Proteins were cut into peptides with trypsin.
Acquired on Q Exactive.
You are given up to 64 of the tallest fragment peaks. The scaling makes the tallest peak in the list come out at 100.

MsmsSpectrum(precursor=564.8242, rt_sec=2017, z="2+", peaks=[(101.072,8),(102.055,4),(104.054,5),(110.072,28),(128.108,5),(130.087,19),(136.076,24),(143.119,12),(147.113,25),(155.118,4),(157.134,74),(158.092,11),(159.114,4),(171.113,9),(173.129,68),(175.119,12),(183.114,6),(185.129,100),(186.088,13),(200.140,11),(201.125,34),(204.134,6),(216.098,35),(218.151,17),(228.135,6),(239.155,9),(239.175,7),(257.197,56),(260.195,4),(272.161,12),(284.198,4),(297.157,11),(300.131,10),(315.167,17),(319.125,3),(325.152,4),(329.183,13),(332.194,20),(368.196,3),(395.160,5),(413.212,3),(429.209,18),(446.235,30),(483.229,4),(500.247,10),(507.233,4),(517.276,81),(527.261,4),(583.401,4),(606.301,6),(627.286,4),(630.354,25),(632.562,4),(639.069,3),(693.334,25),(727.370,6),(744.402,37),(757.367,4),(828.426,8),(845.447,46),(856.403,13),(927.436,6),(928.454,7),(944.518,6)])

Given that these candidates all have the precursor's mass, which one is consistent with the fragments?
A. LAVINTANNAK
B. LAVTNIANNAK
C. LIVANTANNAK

Choice B, LAVTNIANNAK.

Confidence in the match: 0.99
What each peak is: y1-NH3 = 130.087 | AV-CO internal = 143.119 | y1 = 147.113 | a2 = 157.134 | AN-CO internal = 158.092 | AV internal = 171.113 | b2 = 185.129 | AN internal = 186.088 | y2-H2O = 200.140 | y2-NH3 = 201.125 | TN internal = 216.098 | y2 = 218.151 | NI internal = 228.135 | b3 = 284.198 | ANN internal = 300.131 | y3-NH3 = 315.167 | TNI internal = 329.183 | y3 = 332.194 | NIAN internal = 413.212 | y4-NH3 = 429.209 | y4 = 446.235 | y5-NH3 = 500.247 | y5 = 517.276 | y6 = 630.354 | y7-NH3 = 727.370 | y7 = 744.402 | y8-NH3 = 828.426 | y8 = 845.447 | y9 = 944.518
Likely interfering peptide: SIAYSVTAC[Carbamidomethyl]R [z=2] - y1 = 175.119 | b3 = 272.161 | y4 = 507.233 | y5 = 606.301 | y6 = 693.334 | y7 = 856.403 | y8 = 927.436